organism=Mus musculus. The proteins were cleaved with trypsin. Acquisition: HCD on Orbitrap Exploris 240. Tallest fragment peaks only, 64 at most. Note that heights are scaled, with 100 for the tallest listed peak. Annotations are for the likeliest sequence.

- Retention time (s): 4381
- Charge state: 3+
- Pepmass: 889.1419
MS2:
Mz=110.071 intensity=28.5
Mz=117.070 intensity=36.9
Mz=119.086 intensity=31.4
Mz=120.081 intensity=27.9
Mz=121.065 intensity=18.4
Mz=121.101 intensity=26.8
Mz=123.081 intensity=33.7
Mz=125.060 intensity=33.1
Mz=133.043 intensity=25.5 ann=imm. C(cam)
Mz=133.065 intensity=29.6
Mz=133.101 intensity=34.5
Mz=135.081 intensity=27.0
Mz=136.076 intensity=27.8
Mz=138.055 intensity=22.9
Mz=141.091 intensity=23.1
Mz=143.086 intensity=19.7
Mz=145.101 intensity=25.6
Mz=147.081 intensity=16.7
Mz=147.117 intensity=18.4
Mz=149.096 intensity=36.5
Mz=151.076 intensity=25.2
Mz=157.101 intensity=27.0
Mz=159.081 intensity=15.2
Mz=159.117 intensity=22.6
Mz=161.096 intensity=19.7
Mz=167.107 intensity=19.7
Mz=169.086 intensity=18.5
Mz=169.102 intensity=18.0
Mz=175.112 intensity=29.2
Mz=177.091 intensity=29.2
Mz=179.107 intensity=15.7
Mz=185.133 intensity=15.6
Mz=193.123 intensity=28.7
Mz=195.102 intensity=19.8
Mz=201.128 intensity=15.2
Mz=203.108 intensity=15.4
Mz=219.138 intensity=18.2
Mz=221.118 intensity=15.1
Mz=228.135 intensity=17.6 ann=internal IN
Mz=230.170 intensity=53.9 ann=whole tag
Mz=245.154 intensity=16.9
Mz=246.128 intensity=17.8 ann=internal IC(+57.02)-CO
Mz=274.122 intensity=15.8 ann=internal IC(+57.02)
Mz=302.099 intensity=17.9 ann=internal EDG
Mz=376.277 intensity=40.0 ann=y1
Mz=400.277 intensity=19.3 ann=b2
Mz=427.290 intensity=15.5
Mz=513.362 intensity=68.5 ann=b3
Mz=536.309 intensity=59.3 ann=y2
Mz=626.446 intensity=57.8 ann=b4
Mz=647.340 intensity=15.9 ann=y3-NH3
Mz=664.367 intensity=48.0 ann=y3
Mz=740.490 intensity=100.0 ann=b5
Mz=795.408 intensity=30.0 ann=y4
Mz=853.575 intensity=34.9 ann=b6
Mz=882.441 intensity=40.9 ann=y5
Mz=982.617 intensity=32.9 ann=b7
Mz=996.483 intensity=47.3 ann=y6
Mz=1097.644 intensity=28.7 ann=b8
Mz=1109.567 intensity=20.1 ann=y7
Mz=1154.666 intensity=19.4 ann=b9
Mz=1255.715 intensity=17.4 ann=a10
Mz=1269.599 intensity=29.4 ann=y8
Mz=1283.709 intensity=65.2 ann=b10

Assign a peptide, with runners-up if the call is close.
(+229.16)-GLIINLEDGEIC(+57.02)LNSMQC(+57.02)K(+229.16) (secure)

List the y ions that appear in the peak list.
y1, y2, y3, y4, y5, y6, y7 and y8.

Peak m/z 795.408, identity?
The ion y4 accounts for m/z 795.408: the last 4 residues (MQCK), charge 1+.